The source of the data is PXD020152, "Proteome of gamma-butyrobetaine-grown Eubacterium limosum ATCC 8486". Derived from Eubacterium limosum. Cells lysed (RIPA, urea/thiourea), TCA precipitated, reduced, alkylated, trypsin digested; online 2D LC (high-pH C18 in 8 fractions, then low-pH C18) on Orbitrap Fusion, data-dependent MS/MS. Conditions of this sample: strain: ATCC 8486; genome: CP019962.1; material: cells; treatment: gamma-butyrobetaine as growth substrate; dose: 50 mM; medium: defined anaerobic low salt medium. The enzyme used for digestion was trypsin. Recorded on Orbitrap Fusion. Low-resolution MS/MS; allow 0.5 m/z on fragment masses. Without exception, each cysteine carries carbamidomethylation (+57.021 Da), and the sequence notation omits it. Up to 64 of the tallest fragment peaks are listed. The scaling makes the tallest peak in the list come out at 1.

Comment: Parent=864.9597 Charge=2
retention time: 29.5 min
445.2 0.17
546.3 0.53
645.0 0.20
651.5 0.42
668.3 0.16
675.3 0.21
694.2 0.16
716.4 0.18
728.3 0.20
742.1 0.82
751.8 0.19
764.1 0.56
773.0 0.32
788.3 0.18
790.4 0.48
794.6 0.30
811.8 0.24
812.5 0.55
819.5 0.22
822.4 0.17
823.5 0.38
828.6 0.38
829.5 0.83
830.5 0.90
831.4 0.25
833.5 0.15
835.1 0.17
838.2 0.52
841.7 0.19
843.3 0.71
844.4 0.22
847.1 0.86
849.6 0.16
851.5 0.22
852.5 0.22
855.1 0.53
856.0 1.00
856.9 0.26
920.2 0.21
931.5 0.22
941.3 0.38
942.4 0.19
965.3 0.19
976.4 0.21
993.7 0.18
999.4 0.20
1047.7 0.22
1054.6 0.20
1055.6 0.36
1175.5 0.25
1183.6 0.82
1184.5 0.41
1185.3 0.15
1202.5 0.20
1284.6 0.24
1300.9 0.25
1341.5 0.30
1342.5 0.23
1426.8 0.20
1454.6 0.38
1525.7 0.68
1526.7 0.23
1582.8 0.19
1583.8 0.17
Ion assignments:
y5: 445.2
y6: 546.3
y7: 675.3
y8: 788.3
y11: 1202.5
y12²⁺: 651.5
y14²⁺: 773.0
b7: 812.5
b8: 941.3
b9: 1054.6
b10: 1183.6
b11: 1284.6
b12: 1341.5
b13: 1454.6
b14: 1525.7
b15: 1582.8
precursor-H2O²⁺: 856.0
b8 13C: 942.4
b10 13C: 1184.5
b12 13C: 1342.5
b14 13C: 1526.7
b15 13C: 1583.8
Peptide: LANEVREEIETGLAGK
Posterior probability: 99%
PTMs: none | Molecular formula: C73H125N21O27 | Calculated mass: 1727.9054 Da | Precursor error: -0.3 ppm | Share of listed intensity explained: 37% | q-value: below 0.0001 | Protein: Phenylalanine--tRNA ligase alpha subunit (pheS, A0AAC9W4K5) | Taxon: Eubacterium limosum | Residues whose order the peaks leave open: L1-A2, N3-E4, R6-E7